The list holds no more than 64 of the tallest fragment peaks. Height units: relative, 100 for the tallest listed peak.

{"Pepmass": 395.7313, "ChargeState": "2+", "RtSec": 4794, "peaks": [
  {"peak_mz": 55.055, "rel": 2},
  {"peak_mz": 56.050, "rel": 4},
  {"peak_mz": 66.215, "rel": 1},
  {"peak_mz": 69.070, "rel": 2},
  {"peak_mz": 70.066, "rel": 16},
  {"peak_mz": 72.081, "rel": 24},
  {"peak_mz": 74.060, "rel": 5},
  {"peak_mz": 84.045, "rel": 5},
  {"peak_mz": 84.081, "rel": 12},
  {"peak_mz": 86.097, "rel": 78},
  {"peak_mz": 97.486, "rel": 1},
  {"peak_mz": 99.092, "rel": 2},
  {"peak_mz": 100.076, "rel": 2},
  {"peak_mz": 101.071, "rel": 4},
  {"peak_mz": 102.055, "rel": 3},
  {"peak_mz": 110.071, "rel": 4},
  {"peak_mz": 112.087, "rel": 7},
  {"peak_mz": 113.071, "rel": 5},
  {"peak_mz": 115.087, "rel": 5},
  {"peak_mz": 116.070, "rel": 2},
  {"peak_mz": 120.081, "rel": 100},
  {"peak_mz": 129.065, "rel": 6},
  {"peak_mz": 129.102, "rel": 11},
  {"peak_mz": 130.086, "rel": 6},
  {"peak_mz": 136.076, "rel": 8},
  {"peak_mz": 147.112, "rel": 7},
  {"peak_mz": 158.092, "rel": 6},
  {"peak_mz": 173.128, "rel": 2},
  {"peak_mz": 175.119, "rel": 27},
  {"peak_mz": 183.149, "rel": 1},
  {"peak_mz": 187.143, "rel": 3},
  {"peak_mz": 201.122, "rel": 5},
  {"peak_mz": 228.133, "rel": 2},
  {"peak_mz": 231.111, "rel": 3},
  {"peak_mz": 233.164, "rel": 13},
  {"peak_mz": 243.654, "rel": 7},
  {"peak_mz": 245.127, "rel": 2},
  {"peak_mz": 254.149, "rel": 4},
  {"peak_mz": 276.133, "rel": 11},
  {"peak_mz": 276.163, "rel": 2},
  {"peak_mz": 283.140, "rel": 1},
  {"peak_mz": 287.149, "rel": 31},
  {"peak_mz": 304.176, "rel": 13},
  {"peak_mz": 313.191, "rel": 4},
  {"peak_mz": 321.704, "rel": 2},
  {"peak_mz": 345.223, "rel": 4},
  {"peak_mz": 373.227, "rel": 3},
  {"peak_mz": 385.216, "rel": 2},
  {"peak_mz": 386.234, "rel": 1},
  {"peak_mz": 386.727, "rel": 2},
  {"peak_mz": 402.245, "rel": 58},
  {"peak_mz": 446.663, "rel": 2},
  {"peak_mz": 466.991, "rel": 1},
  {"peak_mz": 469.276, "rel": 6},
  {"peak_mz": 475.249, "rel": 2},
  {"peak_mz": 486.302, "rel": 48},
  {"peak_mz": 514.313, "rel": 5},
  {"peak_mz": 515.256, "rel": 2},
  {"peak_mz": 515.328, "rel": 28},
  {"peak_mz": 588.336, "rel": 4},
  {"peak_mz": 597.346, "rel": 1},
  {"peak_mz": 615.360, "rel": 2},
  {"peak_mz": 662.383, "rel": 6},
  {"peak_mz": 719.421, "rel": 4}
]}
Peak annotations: 175.119 = y1 +R; 345.223 = y3 +GI; 402.245 = y4 +G; 515.328 = y5 +I; 719.421 = y7 +GF; 129.065 = b2 +AG; 276.133 = b3 +F; 158.092 = y1-17; 385.216 = y4-17; 101.071 = a2; 386.727 = p-18^2; 228.133 = IGG internal; 86.097 = Imm-L/I; 112.087 = Imm-R-17; 120.081 = Imm-F
Shortlist: {"AGFIGGIR": 0.99}
Molecular formula: C36H59N11O9; Calculated mass: 789.4497 Da; Explained intensity: 53%; Cleavages seen: 6 of 7; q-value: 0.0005; Protein match: Ubiquitin-like-specific protease 1 (ULP1, Q02724); Residues: 87-94

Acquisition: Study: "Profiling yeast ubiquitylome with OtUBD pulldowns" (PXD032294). Sample from Saccharomyces cerevisiae. Sample details: material: whole cell lysate, affinity pulldown eluate; medium: YPD; time: mid-exponential phase. Proteins were cut into peptides with trypsin. Analysis was carried out on Q Exactive.